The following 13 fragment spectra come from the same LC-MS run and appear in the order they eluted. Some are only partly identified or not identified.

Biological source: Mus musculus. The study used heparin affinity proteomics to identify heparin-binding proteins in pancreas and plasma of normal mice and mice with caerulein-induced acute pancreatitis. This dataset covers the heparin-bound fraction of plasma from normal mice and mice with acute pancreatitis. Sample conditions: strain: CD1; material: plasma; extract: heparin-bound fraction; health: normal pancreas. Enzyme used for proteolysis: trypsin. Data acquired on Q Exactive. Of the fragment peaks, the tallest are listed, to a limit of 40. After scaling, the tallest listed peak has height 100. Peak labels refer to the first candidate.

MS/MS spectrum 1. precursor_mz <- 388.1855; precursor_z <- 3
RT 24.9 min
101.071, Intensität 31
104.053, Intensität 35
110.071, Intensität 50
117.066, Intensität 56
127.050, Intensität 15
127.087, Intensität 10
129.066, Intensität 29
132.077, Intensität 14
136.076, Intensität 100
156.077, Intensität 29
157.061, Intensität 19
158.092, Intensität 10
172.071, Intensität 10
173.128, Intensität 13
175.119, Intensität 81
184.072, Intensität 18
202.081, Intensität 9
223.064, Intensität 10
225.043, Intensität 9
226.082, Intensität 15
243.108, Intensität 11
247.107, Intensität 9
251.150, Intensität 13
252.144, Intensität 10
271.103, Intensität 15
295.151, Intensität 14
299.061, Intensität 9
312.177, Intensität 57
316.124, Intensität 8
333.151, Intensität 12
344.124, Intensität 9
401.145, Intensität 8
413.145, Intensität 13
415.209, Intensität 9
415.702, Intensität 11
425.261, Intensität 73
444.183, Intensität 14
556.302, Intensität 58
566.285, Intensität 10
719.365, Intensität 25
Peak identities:
101.071 immonium Q
104.053 immonium M
110.071 immonium H
117.066 a(1)
136.076 immonium Y
158.092 y(1)-NH3
172.071 int. GN
175.119 y(1)
184.072 b(2)-H2O
202.081 b(2)
243.108 int. NQ
251.150 int. LH
295.151 y(2)-NH3
312.177 y(2)
316.124 b(3)
415.702 y(6)-NH3^2
425.261 y(3)
444.183 b(4)
556.302 y(4)
719.365 y(5)
Possible sequences: {"[Carbamidomethyl]-SGNQYMLHR": "75%"}
Observed mass: 1161.535 Da

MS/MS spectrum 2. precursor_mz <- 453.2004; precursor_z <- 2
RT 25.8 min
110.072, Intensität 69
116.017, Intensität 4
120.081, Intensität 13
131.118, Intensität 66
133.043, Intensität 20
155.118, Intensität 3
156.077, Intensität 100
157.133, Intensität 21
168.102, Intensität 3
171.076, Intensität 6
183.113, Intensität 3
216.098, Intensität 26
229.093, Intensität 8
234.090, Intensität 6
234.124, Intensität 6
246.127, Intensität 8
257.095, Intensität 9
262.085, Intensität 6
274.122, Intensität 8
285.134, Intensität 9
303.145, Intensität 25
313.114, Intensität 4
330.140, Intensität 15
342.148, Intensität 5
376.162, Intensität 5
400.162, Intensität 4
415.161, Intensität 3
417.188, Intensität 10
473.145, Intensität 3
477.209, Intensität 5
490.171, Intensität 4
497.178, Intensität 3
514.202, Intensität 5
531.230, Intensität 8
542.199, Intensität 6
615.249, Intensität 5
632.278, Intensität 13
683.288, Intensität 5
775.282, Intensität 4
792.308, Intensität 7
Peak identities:
110.072 immonium H
120.081 immonium F
133.043 immonium C(cam)
156.077 y(1)
216.098 int. TN
229.093 int. NN
234.090 int. C[Carbamidomethyl]T-CO
246.127 a(2)
262.085 int. C[Carbamidomethyl]T
274.122 b(2)
285.134 y(2)-H2O
303.145 y(2)
330.140 int. TNN
376.162 int. NNF
400.162 y(3)-NH3
417.188 y(3)
477.209 int. TNNF
490.171 int. C[Carbamidomethyl]TNN
514.202 y(4)-NH3
531.230 y(4)
615.249 y(5)-NH3
632.278 y(5)
775.282 y(6)-NH3
792.308 y(6)
Possible sequences: {"LC[Carbamidomethyl]TNNFH": "99%"}
Cleavages seen: 6 of 6
Organism: Mus musculus
Observed mass: 904.386 Da
Peptide ends: one end was not made by the enzyme

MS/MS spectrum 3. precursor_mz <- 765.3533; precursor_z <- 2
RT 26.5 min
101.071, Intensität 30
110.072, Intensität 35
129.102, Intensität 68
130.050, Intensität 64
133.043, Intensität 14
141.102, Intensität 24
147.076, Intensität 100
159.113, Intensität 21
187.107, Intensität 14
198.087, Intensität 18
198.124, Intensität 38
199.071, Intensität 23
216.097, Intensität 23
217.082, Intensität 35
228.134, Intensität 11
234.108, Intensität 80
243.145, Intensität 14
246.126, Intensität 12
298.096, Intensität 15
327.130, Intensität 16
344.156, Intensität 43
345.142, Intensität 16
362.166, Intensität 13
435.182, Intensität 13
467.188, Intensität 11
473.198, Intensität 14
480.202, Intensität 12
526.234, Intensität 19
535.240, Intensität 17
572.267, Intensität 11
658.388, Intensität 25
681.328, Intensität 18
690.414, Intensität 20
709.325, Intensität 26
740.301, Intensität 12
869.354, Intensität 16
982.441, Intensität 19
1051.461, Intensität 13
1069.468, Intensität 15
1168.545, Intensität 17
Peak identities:
101.071 immonium Q
110.072 immonium H
130.050 y(1)-NH3
133.043 immonium C(cam)
147.076 y(1)
159.113 int. SV-CO
187.107 int. SV
216.097 y(2)-H2O
217.082 y(2)-NH3
228.134 int. VQ
234.108 y(2)
243.145 b(2)
298.096 int. HC[Carbamidomethyl]
344.156 y(3)-H2O
345.142 y(3)-NH3
362.166 y(3)
435.182 b(7)^2
467.188 int. DDVH
473.198 b(4)
526.234 b(9)-H2O^2
535.240 b(9)^2
572.267 b(5)
681.328 a(6)
709.325 b(6)
869.354 b(7)
982.441 b(8)
1051.461 b(9)-H2O
1069.468 b(9)
1168.545 b(10)
Possible sequences: {"[Carbamidomethyl]-GKDDVHC[Carbamidomethyl]LSVQSQ": "60%", "GK[Carbamidomethyl]DDVHC[Carbamidomethyl]LSVQSQ": "10%"}
Observed mass: 1528.692 Da

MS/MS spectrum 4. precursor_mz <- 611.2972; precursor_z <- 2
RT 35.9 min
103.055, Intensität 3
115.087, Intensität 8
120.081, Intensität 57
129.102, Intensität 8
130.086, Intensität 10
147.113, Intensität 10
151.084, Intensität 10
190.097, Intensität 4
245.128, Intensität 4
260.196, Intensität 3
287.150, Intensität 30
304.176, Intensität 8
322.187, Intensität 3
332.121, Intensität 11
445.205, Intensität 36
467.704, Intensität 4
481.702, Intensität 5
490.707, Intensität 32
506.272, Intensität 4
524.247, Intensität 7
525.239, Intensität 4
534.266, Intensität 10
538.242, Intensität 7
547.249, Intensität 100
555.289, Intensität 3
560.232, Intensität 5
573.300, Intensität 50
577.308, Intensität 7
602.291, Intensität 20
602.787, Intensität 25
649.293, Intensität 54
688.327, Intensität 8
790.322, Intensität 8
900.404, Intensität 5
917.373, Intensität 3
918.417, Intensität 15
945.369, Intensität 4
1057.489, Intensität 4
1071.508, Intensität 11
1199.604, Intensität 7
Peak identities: none
Possible sequences: unknown
Observed mass: 1220.580 Da

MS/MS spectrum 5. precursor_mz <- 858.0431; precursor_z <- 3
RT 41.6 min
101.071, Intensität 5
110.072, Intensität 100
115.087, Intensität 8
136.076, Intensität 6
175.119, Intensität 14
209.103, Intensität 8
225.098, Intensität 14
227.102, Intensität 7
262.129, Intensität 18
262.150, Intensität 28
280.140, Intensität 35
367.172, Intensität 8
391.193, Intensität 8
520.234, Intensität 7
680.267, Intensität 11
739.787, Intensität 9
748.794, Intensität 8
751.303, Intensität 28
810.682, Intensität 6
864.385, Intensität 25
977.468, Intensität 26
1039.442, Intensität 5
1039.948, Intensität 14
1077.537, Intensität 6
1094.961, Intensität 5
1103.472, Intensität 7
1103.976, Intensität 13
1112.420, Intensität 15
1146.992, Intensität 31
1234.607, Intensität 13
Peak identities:
101.071 immonium Q
110.072 immonium H
115.087 a(2)
136.076 immonium Y
175.119 y(1)
209.103 int. AH
225.098 int. HS
262.129 b(3)-H2O
262.150 y(2)
280.140 b(3)
367.172 b(4)
391.193 y(3)
520.234 y(4)
680.267 y(5)
739.787 b(14)-H2O^2
748.794 b(14)^2
751.303 y(6)
810.682 y(21)^3
864.385 y(7)
977.468 y(8)
1039.442 y(18)^2
1094.961 y(19)-NH3^2
1103.472 y(19)^2
1103.976 y(19)^2+i
1146.992 y(20)^2
1234.607 y(11)
Possible sequences: {"AAHSQC[Carbamidomethyl]AYSNPEGTVLLAC[Carbamidomethyl]EESR with a sodium ion in place of a proton (+21.982 Da); the site is not settled": "90%"}
Organism: Mus musculus
Observed mass: 2571.107 Da

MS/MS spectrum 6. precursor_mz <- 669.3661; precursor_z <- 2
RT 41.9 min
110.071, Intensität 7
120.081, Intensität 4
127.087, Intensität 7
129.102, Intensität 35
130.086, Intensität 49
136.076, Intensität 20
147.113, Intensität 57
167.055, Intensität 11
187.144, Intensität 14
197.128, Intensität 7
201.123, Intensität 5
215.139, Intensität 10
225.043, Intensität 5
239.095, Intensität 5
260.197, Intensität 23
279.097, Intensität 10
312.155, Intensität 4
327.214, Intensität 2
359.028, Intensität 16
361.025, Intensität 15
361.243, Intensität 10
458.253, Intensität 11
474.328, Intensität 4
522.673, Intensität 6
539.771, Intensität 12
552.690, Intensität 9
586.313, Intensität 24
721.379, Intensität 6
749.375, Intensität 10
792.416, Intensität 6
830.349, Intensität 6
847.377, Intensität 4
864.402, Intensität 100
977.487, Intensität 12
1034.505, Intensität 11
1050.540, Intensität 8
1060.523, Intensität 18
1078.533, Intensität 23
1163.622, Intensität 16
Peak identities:
129.102 y(1)-H2O
130.086 y(1)-NH3
136.076 immonium Y
147.113 y(1)
187.144 int. IT-CO
197.128 int. IT-H2O
215.139 int. IT
260.197 y(2)
279.097 int. YD
327.214 b(2)
361.243 y(3)
458.253 b(3)
474.328 y(4)
539.771 b(8)^2
586.313 b(4)
721.379 a(5)
749.375 b(5)
847.377 b(6)-NH3
864.402 b(6)
977.487 b(7)
1050.540 a(8)
1060.523 b(8)-H2O
1078.533 b(8)
Possible sequences: {"[Carbamidomethyl]-RLMQYDITIK": "70%"}
Observed mass: 1336.718 Da

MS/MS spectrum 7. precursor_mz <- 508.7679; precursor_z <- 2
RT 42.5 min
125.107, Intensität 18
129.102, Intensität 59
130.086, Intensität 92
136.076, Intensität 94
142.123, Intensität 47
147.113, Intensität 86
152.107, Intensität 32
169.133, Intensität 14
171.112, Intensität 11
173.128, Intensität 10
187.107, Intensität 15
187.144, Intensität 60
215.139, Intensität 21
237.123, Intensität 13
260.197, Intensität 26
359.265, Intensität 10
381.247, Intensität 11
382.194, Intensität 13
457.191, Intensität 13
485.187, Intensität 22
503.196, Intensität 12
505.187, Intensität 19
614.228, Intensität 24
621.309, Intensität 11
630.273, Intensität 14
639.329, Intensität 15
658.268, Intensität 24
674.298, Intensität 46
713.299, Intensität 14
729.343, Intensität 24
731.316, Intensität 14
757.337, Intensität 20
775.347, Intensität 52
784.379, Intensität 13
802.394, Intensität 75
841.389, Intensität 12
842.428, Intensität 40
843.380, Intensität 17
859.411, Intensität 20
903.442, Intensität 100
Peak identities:
129.102 y(1)-H2O
130.086 y(1)-NH3
136.076 immonium Y
147.113 y(1)
187.144 a(2)
215.139 b(2)
260.197 y(2)
359.265 y(3)
630.273 a(5)
639.329 y(5)
658.268 b(5)
729.343 a(6)
757.337 b(6)
784.379 y(6)-H2O
802.394 y(6)
903.442 y(7)
Possible sequences: {"LTYEEVLK and a sodium ion in place of a proton (+21.982 Da), position not fixed by the fragments": "90%"}
Organism: Mus musculus
Observed mass: 1015.521 Da

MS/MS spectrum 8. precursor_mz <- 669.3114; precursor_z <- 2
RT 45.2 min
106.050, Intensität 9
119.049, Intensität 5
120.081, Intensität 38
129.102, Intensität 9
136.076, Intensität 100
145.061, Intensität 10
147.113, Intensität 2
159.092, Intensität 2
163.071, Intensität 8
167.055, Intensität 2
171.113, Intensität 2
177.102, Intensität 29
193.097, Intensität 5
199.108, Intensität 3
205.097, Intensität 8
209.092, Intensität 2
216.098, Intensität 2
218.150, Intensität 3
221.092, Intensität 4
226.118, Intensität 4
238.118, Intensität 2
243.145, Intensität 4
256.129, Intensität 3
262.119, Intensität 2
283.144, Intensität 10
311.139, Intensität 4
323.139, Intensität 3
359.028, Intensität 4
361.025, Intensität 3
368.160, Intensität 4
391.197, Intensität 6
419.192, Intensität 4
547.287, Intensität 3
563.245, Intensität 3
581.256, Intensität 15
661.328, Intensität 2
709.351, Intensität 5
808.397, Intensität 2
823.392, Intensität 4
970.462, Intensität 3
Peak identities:
106.050 y(1)
120.081 immonium F
136.076 immonium Y
145.061 y(2)-H2O
163.071 y(2)
171.113 int. PT-CO
177.102 a(2)
193.097 int. GY-CO
199.108 int. PT
205.097 b(2)
221.092 int. GY
238.118 int. PTG-H2O
243.145 int. NK
256.129 int. PTG
262.119 int. FN
283.144 int. FY-CO
311.139 int. FY
368.160 b(3)
419.192 int. PTGY
563.245 y(6)-H2O
581.256 y(6)
709.351 y(7)
823.392 y(8)
970.462 y(9)
Possible sequences: {"GFYFNKPTGYGS": "99%"}
Cleavages seen: 7 of 11
Organism: Mus musculus
Observed mass: 1336.608 Da
Peptide ends: one end was not made by the enzyme

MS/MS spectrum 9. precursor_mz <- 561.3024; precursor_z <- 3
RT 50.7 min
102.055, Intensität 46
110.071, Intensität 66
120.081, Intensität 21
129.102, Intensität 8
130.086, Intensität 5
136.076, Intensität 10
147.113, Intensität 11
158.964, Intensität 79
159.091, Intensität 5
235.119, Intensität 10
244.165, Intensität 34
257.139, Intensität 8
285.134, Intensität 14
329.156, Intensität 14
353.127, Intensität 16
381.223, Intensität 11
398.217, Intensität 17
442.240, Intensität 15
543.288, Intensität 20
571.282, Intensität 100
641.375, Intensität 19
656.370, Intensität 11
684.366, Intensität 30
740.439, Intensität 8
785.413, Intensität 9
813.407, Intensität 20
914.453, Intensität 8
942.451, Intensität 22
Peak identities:
102.055 immonium E
110.071 immonium H
120.081 immonium F
129.102 y(1)-H2O
130.086 y(1)-NH3
147.113 y(1)
235.119 int. HP
244.165 y(2)
257.139 int. FH-CO
285.134 int. FH
329.156 b(2)
381.223 y(3)
398.217 int. LFH
442.240 b(3)
543.288 a(4)
571.282 b(4)
641.375 y(5)
656.370 a(5)
684.366 b(5)
740.439 y(6)
785.413 a(6)
813.407 b(6)
914.453 a(7)
942.451 b(7)
Possible sequences: {"[Carbamidomethyl]-RDLEIEEVLFHPK": "70%"}
Observed mass: 1680.885 Da

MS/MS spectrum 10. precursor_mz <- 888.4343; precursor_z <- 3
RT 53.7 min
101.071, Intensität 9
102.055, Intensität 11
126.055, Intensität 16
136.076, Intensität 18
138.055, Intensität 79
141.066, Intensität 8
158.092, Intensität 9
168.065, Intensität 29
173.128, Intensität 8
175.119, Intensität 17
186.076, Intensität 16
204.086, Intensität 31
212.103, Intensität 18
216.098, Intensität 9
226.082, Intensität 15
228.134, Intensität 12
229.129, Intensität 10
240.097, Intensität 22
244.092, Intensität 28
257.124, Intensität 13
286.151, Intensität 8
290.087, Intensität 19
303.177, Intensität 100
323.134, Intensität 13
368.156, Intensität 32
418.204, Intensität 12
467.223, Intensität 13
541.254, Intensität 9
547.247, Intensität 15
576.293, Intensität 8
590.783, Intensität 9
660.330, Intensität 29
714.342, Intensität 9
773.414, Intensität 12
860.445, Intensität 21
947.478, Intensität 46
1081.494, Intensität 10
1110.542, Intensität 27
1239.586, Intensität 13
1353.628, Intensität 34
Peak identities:
101.071 immonium Q
102.055 immonium E
136.076 immonium Y
158.092 a(1)
175.119 y(1)
216.098 int. EN-CO
226.082 int. EN-H2O
228.134 int. QV
229.129 a(2)
240.097 b(2)-NH3
244.092 int. EN
257.124 b(2)
286.151 y(2)-NH3
303.177 y(2)
368.156 b(3)-NH3
418.204 y(3)
467.223 b(4)-NH3
541.254 b(9)-NH3^2
547.247 y(4)
590.783 b(10)-NH3^2
660.330 y(5)
773.414 y(6)
860.445 y(7)
947.478 y(8)
1081.494 b(9)-NH3
1110.542 y(9)
1239.586 y(10)
1353.628 y(11)
Possible sequences: {"[Carbamidomethyl]-QAQVKENENVINEYSSILEDQR": "35%"}
Observed mass: 2662.281 Da

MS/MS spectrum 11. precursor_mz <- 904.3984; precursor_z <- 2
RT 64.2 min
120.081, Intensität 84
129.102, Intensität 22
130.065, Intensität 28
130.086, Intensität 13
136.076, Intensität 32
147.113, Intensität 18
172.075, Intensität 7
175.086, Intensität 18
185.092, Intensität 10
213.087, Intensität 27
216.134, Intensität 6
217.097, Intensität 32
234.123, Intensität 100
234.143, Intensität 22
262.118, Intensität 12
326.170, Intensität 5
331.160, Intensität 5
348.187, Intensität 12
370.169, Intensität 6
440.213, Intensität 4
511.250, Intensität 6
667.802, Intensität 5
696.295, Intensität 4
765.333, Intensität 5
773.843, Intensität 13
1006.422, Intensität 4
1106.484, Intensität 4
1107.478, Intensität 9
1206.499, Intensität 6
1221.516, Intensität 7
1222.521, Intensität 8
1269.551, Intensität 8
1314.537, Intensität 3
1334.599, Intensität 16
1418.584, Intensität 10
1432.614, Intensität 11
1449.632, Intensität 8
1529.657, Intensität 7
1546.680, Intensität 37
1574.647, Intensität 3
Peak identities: none
Possible sequences: none found
Observed mass: 1806.782 Da

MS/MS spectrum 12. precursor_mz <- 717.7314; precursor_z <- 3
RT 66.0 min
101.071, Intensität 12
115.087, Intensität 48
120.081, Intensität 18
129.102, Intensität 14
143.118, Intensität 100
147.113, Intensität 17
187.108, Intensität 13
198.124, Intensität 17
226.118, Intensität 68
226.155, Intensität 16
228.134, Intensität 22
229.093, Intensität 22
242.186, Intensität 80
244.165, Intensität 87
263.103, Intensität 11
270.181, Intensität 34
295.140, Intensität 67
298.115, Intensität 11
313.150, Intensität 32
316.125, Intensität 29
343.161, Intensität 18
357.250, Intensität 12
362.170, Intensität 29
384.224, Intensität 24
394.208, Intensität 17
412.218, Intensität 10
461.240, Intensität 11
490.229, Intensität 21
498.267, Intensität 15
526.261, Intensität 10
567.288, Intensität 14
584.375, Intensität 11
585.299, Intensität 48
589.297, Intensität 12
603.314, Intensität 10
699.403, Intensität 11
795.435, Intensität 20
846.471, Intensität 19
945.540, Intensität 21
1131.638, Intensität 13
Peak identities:
101.071 immonium Q
120.081 immonium F
129.102 y(1)-H2O
143.118 a(1)
147.113 y(1)
187.108 int. SV
198.124 int. PQ-CO
226.118 int. PQ
226.155 y(2)-H2O
228.134 int. VQ
229.093 int. NN
242.186 a(2)
244.165 y(2)
263.103 int. FD
270.181 b(2)
295.140 int. PQS-H2O
298.115 int. NNS-H2O
313.150 int. PQS
316.125 int. NNS
343.161 int. DVQ
357.250 y(3)
362.170 int. VFD
384.224 b(3)
412.218 int. NSPL
461.240 int. VVFD
490.229 int. FDVQ
498.267 b(4)
567.288 b(5)-H2O
584.375 y(5)
585.299 b(5)
699.403 y(6)
795.435 b(7)
846.471 y(7)
945.540 y(8)
1131.638 y(10)
Possible sequences: {"[Carbamidomethyl]-LVNNSPLPQSVVFDVQIPK": "75%"}
Observed mass: 2150.172 Da

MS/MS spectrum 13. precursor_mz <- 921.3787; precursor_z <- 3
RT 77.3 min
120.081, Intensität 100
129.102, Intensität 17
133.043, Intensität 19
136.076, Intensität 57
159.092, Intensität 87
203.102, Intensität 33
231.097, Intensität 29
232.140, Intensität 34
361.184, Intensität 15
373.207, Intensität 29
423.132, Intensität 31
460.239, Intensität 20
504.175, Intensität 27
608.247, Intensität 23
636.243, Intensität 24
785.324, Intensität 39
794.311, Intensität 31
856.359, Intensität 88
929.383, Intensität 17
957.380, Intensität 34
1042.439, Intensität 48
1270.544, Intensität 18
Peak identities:
120.081 immonium F
133.043 immonium C(cam)
136.076 immonium Y
159.092 immonium W
232.140 y(2)
361.184 y(3)
423.132 int. FC[Carbamidomethyl]D
504.175 int. C[Carbamidomethyl]DLD
608.247 a(5)
636.243 b(5)
785.324 y(6)
794.311 b(7)
856.359 y(7)
929.383 a(8)
957.380 b(8)
1042.439 y(8)
1270.544 y(10)
Possible sequences: {"[Carbamidomethyl]-C[Carbamidomethyl]PTGYTGYFC[Carbamidomethyl]DLDLWATC[Carbamidomethyl]YEGR": "40%"}
Observed mass: 2761.114 Da